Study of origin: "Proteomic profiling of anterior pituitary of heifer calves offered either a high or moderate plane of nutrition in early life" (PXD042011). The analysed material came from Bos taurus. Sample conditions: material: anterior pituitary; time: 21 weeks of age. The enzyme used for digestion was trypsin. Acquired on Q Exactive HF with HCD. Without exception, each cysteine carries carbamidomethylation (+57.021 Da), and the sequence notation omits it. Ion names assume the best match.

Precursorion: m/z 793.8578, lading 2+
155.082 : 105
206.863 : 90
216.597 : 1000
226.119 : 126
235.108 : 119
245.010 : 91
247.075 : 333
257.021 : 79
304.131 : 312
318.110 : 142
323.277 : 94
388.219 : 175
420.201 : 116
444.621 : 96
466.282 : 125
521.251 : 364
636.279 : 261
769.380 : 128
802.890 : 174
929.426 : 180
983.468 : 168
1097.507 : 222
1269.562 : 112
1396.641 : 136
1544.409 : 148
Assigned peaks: 247.075 (b2), 318.110 (b3), 466.282 (y3), 769.380 (y6), 983.468 (y8), 1097.507 (y9)
What it could be:
1. MDATANDVTSDRYK (prob. 0.90)
PTMs: none; Formula: C64H103N19O26S; Error: -2.0 ppm; Matched intensity: 23%; Source protein: Protein disulfide-isomerase A4 (PDIA4, Q29RV1); Residues: 581-594; Organism: Bos taurus; Observed mass: 1585.701 Da; Order not shown by the fragments: M1-D2, T4-A5, D7-V8, T9-D11, R12-K14